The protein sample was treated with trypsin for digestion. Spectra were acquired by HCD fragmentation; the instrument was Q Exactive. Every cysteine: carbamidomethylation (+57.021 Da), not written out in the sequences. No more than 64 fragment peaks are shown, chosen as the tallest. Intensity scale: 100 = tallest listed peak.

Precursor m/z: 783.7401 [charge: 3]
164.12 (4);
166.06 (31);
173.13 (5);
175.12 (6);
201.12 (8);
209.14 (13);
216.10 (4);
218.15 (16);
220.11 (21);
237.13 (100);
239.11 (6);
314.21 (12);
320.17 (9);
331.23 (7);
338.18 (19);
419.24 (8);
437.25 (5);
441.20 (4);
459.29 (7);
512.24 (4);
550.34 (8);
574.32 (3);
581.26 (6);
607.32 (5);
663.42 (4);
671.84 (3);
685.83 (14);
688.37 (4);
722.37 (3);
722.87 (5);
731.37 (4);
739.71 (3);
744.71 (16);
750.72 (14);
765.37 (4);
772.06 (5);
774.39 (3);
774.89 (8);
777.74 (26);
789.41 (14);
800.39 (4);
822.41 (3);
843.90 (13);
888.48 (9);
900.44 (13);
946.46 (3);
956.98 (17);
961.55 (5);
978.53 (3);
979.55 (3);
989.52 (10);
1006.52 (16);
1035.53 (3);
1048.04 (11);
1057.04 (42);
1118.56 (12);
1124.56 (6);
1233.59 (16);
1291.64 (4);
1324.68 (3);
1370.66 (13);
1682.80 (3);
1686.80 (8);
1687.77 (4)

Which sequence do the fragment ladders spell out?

The precursor at m/z 783.7401 with charge 3+ has a neutral mass of 2348.198 Da.

Reading the y ions from the C-terminus, with water plus a proton (19.018) as the start:
y2 218.15: +199.13 = perhaps A + K (order unknown)
y3 331.23: +113.08 = L/I
y4 459.29: +128.06 = Q
y5 574.32: +115.03 = D
y6 688.37: +114.05 = N
y7 789.41: +101.04 = T
y8 888.48: +99.07 = V
y9 989.52: +101.04 = T
y10 1118.56: +129.04 = E
y11 1233.59: +115.03 = D
y12 1370.66: +137.07 = H
y ion 1686.80: +316.14 = perhaps C(+57.02) + R (order unknown)
Final y -> MH+: 662.41 = an open gap

b series, N-terminal residue first, counted from a proton (1.007):
b2 237.13: +236.12 = perhaps H + V (order unknown)
b3 338.18: +101.05 = T
b4 437.25: +99.07 = V
b5 550.34: +113.09 = L/I
b6 663.42: +113.08 = L/I
b ion 979.55: +316.13 = perhaps C(+57.02) + R (order unknown)

Combined: [gap 236.12]TVLL[gap 316.13]HDETVTNDQL[gap 199.13]. These steps give only the mass of each gap. Read L as L or I.

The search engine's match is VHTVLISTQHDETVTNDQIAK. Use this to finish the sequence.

VH weighs 236.127, for the gap of 236.12.
STQ weighs 316.138, for the gap of 316.13.
AK weighs 199.132, for the gap of 199.13.
Its calculated mass is 2348.197 Da, and the precursor gives 2348.198.

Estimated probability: 0.99
Matched peaks: 201.12 y2-17, 209.14 a2, 216.10 internal-TN, 218.15 y2, 237.13 b2, 239.11 internal-HT, 314.21 y3-17, 320.17 b3-18, 331.23 y3, 338.18 b3, 419.24 b4-18, 437.25 b4, 459.29 y4, 550.34 b5, 574.32 y5, 607.32 b11-18^2+, 663.42 b6, 671.84 b12-18^2+, 685.83 y12^2+, 688.37 y6, 722.37 b13-18^2+, 722.87 b13-17^2+, 731.37 b13^2+, 750.72 y20^3+, 777.74 precursor-18^3+, 789.41 y7, 800.39 y14^2+, 822.41 b15-18^2+, 843.90 y15^2+, 888.48 y8, 900.44 y16^2+, 956.98 y17^2+, 961.55 b9-18, 979.55 b9, 989.52 y9, 1006.52 y18^2+, 1048.04 y19-18^2+, 1057.04 y19^2+, 1118.56 y10, 1233.59 y11, 1370.66 y12, 1686.80 y15